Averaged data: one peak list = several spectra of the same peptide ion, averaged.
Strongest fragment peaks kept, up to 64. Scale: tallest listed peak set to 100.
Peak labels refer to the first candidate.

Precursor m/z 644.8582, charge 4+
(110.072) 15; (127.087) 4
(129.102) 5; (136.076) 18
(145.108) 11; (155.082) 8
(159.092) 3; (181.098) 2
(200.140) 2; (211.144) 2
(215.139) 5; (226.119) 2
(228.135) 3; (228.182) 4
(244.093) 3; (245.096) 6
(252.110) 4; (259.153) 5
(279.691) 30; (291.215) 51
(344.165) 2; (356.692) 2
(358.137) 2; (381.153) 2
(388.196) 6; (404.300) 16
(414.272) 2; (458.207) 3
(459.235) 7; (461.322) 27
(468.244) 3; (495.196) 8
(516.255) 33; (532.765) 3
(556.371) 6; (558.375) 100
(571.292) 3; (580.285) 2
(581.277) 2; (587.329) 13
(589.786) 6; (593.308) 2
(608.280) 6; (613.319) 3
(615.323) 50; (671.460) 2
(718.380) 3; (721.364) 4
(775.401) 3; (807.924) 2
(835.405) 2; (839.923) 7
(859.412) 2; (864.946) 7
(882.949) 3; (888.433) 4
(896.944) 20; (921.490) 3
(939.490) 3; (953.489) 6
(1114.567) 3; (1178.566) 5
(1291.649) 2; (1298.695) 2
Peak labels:
291.215	y1 +K(itraq4)
404.300	y2 +I
461.322	y3 +G
558.375	y4 +P
279.691	y4^2
671.460	y5 +I
259.153	b1 +(itraq4)-N
388.196	b2 +E
459.235	b3 +A
516.255	b4 +G
615.323	b5 +V
859.412	b7 +PM(ox)
1298.695	b11
718.380	b12^2 +H
775.401	b13^2 +N
839.923	b14^2 +E
896.944	b15^2 +N
953.489	b16^2 +I
888.433	b15-17^2
587.329	a5
127.087	internal PG-28
155.082	internal PG
200.140	internal NL-28
211.144	internal IP
228.135	internal NL
244.093	internal NE
245.096	internal PM(ox)
252.110	internal HN
344.165	internal VPM(ox)
358.137	internal NEN
381.153	internal HNE
458.207	internal PM(ox)VN
495.196	internal HNEN
571.292	internal PM(ox)VNL
110.072	immonium H
145.108	tag ion
Putative peptide: (itraq4)-NEAGVPM(ox)VNLLHNENIIPGIK(itraq4) (prob. 0.99)
Chemical formula: C108[13C]6H190N30[15N]2O33S; Theoretical neutral mass: 2575.4036 Da; Intensity explained: 81%; Protein match: Fructose-bisphosphate aldolase (FBPA, Q7KQL9); Location: 93-113; Species: Plasmodium falciparum

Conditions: Organism of origin: Plasmodium falciparum. Fragmented using HCD.